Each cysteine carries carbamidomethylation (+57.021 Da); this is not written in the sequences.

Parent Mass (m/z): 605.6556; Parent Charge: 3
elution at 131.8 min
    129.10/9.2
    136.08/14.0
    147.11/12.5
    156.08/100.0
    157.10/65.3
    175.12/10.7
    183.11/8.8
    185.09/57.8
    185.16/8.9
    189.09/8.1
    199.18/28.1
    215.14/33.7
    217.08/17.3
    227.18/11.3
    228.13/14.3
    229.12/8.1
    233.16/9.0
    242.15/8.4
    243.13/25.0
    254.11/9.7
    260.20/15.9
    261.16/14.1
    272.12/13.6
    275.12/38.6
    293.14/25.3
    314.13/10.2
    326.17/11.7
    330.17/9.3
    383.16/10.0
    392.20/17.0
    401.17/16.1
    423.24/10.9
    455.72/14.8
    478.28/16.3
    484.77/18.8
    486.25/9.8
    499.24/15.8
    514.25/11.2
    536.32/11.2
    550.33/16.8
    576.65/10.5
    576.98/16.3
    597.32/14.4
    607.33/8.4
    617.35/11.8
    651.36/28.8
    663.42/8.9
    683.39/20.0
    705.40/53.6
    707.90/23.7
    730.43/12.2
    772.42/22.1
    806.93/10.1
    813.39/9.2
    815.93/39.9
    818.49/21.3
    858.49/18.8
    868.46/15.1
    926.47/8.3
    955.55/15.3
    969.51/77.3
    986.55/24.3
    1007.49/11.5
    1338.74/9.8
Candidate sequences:
1) SPSELFAQHIVTIVHH: 99%
Mods: none
Formula: C83H127N23O23
Theoretical neutral mass: 1813.9475 Da
Precursor error: -1.4 ppm
Intensity explained: 62%
Backbone bonds with an ion: 11 of 15
Protein: Thyroid hormone receptor-associated protein 3 (THRAP3, Q9Y2W1)
Neutral mass: 1813.945 Da
Peak identities: 156.08 = y1+, 157.10 = a2+, 185.09 = b2+, 189.09 = int(SE-CO), 215.14 = int(TI), 217.08 = int(SE), 233.16 = int(LF-CO), 243.13 = int(EL), 254.11 = b3-H2O+, 261.16 = int(LF), 272.12 = b3+, 275.12 = y2-H2O+, 293.14 = y2+, 314.13 = int(PSE), 330.17 = int(SEL), 383.16 = b4-H2O+, 392.20 = y3+, 401.17 = b4+, 478.28 = y8++, 486.25 = a5+, 499.24 = b9++, 514.25 = b5+, 576.65 = y15+++, 576.98 = y15+++ iso1, 651.36 = y11++, 705.40 = y6+, 707.90 = y12++, 772.42 = y13++, 806.93 = y14-H2O++, 815.93 = y14++, 818.49 = y7+, 955.55 = y8+

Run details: The sample was taken from Homo sapiens. Fragmentation = HCD.